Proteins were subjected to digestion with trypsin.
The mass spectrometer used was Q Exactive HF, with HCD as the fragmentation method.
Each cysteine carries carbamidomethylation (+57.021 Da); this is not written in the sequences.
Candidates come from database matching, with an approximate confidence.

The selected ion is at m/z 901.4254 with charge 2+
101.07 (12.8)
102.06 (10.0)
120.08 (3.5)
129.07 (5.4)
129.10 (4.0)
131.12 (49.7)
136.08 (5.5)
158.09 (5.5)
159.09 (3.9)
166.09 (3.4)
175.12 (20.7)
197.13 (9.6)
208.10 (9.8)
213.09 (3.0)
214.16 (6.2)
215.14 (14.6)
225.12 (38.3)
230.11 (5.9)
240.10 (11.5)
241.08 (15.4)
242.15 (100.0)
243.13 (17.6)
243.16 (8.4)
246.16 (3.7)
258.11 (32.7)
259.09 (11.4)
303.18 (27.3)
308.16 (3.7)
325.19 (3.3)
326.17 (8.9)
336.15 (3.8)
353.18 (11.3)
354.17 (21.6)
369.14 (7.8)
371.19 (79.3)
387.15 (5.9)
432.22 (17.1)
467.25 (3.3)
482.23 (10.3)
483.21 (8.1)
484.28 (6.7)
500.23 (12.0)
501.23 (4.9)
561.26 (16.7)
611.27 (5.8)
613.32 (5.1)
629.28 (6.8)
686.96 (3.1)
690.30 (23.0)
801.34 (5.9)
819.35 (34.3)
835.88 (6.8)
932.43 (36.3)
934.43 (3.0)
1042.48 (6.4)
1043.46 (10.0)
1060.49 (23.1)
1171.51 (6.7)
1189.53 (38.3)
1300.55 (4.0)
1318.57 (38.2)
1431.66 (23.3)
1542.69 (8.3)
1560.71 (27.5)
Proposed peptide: IQELEEQLEEEEGAR
Confidence: near certain, 99%
PTMs: none
Calculated monoisotopic mass: 1800.8378 Da
Error: -0.8 ppm
Explained intensity: 82%
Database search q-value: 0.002
From protein: Myosin-9 (PAL_GLEAN10015410, L5KG11)
Location: 966-980
Specificity: one end was not made by the enzyme
Peaks accounted for: 175.12 y1, 246.16 y2, 303.18 y3, 432.22 y4, 561.26 y5, 690.30 y6, 819.35 y7, 932.43 y8, 1060.49 y9, 1189.53 y10, 1318.57 y11, 1431.66 y12, 1560.71 y13, 242.15 b2, 371.19 b3, 484.28 b4, 613.32 b5, 158.09 y1-NH3, 801.34 y7-H2O, 1042.48 y9-H2O, 1043.46 y9-NH3, 1542.69 y13-H2O, 835.88 y14-H2O++, 225.12 b2-NH3, 353.18 b3-H2O, 354.17 b3-NH3, 467.25 b4-NH3, 214.16 a2, 129.07 int GA, 215.14 int EL-CO, 230.11 int QE-CO, 240.10 int QE-H2O, 241.08 int EE-H2O, 243.13 int EL, 258.11 int QE, 259.09 int EE, 369.14 int EEQ-H2O, 387.15 int EEQ, 500.23 int QELE, 101.07 imm. Q, 102.06 imm. E